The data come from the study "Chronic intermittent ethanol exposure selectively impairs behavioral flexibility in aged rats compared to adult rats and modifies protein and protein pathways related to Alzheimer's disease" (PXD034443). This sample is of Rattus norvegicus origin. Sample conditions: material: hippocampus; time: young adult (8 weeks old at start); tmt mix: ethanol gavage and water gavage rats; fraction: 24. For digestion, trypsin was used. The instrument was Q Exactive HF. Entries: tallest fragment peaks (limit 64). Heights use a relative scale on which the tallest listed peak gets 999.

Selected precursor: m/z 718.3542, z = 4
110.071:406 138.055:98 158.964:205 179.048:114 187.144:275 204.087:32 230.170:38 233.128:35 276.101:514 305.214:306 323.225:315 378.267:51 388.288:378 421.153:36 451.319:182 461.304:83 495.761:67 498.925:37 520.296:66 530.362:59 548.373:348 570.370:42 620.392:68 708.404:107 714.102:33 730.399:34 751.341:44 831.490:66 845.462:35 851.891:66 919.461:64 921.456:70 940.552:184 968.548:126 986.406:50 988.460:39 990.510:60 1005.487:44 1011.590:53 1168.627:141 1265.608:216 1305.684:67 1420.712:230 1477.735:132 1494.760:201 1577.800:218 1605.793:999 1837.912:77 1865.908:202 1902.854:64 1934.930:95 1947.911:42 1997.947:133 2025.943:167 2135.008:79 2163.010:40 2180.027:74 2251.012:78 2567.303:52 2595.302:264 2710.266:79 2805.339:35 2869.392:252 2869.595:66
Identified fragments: y1 +C[Carbamidomethyl] = 179.048, y2 +P = 276.101, y3 +K[TMTpro] = 708.404, y4 +H = 845.462, y5 +C[Carbamidomethyl] = 1005.487, y7 +PY = 1265.608, y11²⁺ = 851.891, y13 +AE = 1902.854, y17 = 2251.012, b3 +[TMTpro]-TLT = 620.392, b6 +PGG = 831.490, b7 +H = 968.548, b8²⁺ +A = 520.296, b9 +E = 1168.627, b10 +H = 1305.684, b11 +D = 1420.712, b12 +G = 1477.735, b13 +Q = 1605.793, b15 +PY = 1865.908, b16 +C[Carbamidomethyl] = 2025.943, b17 +H = 2163.010, b18 +K[TMTpro] = 2595.302, y5-NH3 = 988.460, a1 = 378.267, a7 = 940.552, a13 = 1577.800, a15 = 1837.912, a16 = 1997.947, a17 = 2135.008, a18 = 2567.303, precursor-NH3⁴⁺ = 714.102, internal PYC[Carbamidomethyl] = 421.153, internal K[TMTpro]P = 530.362, internal HK[TMTpro] = 570.370, internal C[Carbamidomethyl]HK[TMTpro] = 730.399, internal PYC[Carbamidomethyl]HK[TMTpro] = 990.510, Imm-H = 110.071, cleaved tag = 305.214
Call: [TMTpro]-TLTPGGHAEHDGQPYC[Carbamidomethyl]HK[TMTpro]PC[Carbamidomethyl]
Estimated confidence: 99%
Modifications: a TMTpro tag on the N-terminus, carbamidomethylation on C16, a TMTpro tag on K18 and carbamidomethylation on C20; Formula: C111[13C]14H190N32[15N]4O37S2; Calculated mass: 2869.3885 Da; Precursor mass error: -0.3 ppm; Matched intensity: 64%; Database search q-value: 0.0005; Neutral mass: 2869.388 Da; Order taken from the database: T1-T3, P4-G6, P14-Y15